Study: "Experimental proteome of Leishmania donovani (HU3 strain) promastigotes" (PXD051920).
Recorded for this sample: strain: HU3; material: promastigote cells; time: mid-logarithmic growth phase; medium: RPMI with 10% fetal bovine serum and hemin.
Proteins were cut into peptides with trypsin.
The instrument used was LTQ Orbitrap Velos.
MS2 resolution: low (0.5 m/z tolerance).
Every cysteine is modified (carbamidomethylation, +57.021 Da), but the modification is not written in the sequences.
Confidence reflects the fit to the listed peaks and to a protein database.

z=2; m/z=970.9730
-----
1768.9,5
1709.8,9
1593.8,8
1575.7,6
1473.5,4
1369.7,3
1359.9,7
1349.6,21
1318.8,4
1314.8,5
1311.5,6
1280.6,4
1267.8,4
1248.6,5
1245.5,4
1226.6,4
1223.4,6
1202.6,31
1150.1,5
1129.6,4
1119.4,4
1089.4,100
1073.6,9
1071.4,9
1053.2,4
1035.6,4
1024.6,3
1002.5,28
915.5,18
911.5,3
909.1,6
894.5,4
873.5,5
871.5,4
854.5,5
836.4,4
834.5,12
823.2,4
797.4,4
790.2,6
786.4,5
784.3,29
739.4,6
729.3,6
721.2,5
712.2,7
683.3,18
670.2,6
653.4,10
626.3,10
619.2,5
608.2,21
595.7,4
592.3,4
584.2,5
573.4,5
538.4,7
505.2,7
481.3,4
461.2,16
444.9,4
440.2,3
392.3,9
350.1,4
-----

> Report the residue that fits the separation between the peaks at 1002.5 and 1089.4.
Gap 86.9: serine (S), residue mass 87.0.

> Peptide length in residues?
Number of residues: 18.

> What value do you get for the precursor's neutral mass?
(m/z − 1.00728) × 2 = 1939.931 Da.

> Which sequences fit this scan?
{"ISFPFFISSMTGGEAHGR": "99%"}

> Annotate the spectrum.
440.2 = y4, 626.3 = y6, 683.3 = y7, 784.3 = y8, 915.5 = y9, 1002.5 = y10, 1089.4 = y11, 1202.6 = y12, 1349.6 = y13, 1593.8 = y15, 797.4 = y15^2+, 592.3 = b5, 739.4 = b6, 1709.8 = b16, 1071.4 = y11-H2O, 1575.7 = y15-H2O, 834.5 = b7-H2O, 911.5 = a8, 1129.6 = a10